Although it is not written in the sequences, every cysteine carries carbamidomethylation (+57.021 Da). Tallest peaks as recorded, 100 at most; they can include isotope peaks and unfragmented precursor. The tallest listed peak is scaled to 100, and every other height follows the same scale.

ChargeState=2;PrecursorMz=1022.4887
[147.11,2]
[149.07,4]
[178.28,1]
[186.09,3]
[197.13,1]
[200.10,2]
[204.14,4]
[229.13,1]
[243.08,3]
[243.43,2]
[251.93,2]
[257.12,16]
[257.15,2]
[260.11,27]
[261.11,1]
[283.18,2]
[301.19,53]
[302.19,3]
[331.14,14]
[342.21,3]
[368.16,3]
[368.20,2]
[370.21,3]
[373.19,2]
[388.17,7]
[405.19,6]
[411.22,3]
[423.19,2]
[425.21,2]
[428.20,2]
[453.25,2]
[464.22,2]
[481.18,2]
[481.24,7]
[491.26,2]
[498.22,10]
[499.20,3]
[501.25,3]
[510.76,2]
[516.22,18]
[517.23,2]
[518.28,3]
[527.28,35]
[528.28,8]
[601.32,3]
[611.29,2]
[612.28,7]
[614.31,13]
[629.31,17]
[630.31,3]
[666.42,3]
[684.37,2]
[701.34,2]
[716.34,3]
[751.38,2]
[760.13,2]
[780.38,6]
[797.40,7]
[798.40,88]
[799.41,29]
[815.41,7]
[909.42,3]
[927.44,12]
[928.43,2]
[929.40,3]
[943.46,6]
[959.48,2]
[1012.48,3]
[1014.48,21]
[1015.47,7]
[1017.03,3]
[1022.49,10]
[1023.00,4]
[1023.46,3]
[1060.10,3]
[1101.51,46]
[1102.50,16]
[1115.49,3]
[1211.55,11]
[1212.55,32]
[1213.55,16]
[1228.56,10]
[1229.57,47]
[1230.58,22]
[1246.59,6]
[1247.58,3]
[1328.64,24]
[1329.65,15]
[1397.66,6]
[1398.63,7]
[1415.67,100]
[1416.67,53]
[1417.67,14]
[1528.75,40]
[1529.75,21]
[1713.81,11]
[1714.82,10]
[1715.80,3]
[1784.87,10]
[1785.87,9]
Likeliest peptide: MQAGQISVQSSEPSSPEPGK (0.99)
Modified residues: none
Monoisotopic mass: 2042.9579 Da
Precursor error: +2.4 ppm
Protein: Zinc finger E-box-binding homeobox 1 (ZEB1, P37275)
Taxon: Homo sapiens
Peak assignments: {"147.11": "y1", "186.09": "int. GQ", "200.10": "int. QA", "204.14": "y2", "243.08": "b2-NH3", "257.12": "int. QAG", "260.11": "b2", "261.11": "b2 M+1", "283.18": "y3-H2O", "301.19": "y3", "302.19": "y3 M+1", "331.14": "b3", "370.21": "int. AGQI", "388.17": "b4", "498.22": "int. PSSPE", "516.22": "b5", "517.23": "b5 M+1", "527.28": "y5", "528.28": "y5 M+1", "601.32": "a6", "611.29": "b6-H2O", "612.28": "b6-NH3", "614.31": "y6", "629.31": "b6", "630.31": "b6 M+1", "701.34": "y7", "716.34": "b7", "797.40": "b8-H2O", "798.40": "y8", "799.41": "y8 M+1", "815.41": "b8", "909.42": "y9-H2O", "927.44": "y9", "943.46": "b9", "1012.48": "b10-H2O", "1014.48": "y10", "1015.47": "y10 M+1", "1101.51": "y11", "1102.50": "y11 M+1", "1211.55": "y12-H2O", "1212.55": "y12-NH3", "1213.55": "y12-NH3 M+1", "1228.56": "b12-H2O", "1229.57": "y12", "1328.64": "y13", "1329.65": "y13 M+1", "1397.66": "y14-H2O", "1398.63": "y14-NH3", "1415.67": "y14", "1416.67": "y14 M+1", "1417.67": "y14 M+2", "1528.75": "y15", "1529.75": "y15 M+1", "1784.87": "y18", "1785.87": "y18 M+1"}

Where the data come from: Taxonomy: Homo sapiens. Sample details: strain: U2OS; treatment: hydroxyurea; time: 24 h; extract: His10-SUMO-2 conjugate purification (denaturing). Protease for the digest: trypsin. Fragmentation by HCD.